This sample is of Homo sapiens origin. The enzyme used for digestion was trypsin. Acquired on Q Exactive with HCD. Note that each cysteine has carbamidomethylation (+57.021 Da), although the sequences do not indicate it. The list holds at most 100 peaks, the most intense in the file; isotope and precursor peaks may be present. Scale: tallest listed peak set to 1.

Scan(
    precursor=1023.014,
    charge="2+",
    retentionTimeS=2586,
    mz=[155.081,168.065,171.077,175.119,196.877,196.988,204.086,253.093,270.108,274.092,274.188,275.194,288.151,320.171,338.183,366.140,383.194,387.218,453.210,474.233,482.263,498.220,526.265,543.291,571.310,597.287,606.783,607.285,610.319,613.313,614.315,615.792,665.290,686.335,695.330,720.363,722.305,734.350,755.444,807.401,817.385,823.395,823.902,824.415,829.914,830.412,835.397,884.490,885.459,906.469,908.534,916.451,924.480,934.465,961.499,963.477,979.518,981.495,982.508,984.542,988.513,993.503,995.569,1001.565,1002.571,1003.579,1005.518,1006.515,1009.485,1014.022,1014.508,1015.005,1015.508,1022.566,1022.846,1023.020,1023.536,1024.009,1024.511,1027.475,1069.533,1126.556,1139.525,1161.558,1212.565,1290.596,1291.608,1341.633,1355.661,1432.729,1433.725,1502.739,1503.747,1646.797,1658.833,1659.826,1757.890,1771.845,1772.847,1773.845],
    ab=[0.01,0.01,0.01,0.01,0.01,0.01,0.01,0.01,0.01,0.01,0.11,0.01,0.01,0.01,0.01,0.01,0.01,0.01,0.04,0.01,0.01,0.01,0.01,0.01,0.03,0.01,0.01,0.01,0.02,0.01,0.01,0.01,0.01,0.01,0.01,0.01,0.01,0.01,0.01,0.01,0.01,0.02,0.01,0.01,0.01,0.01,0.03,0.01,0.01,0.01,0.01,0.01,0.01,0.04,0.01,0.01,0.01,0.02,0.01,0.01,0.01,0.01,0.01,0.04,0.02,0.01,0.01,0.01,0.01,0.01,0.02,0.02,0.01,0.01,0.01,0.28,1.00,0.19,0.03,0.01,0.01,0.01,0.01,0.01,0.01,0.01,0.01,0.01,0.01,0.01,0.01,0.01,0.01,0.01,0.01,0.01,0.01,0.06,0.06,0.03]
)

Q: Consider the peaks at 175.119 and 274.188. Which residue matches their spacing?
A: Gap: 99.069 | Match: valine (V) | Residue mass: 99.068

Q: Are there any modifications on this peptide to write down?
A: None.

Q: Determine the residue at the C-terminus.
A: That is arginine (R).

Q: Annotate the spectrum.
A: y1 = 175.119 | internal-PGD = 270.108 | y2 = 274.188 | y2+i = 275.194 | b2 = 288.151 | internal-VPEG = 383.194 | b3 = 387.218 | y5-17 = 526.265 | y5 = 543.291 | b5 = 613.313 | b5+i = 614.315 | b13-18^2 = 686.335 | b13^2 = 695.330 | y7 = 755.444 | b8 = 824.415 | y16^2 = 829.914 | y16^2+i = 830.412 | y8 = 884.490 | p-18^2 = 1014.022 | p-17^2 = 1014.508 | p-17^2+i = 1015.005 | p-17^2+2i = 1015.508 | p^2 = 1023.020 | b11 = 1161.558 | b12 = 1290.596 | b12+i = 1291.608 | y14 = 1432.729 | y14+i = 1433.725 | b14 = 1502.739 | b14+i = 1503.747 | y16 = 1658.833 | y16+i = 1659.826 | y17 = 1757.890 | b17 = 1771.845 | b17+i = 1772.847 | b17+2i = 1773.845

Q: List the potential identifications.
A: MRVPEGPGAHEEVLPGDVR [0.99]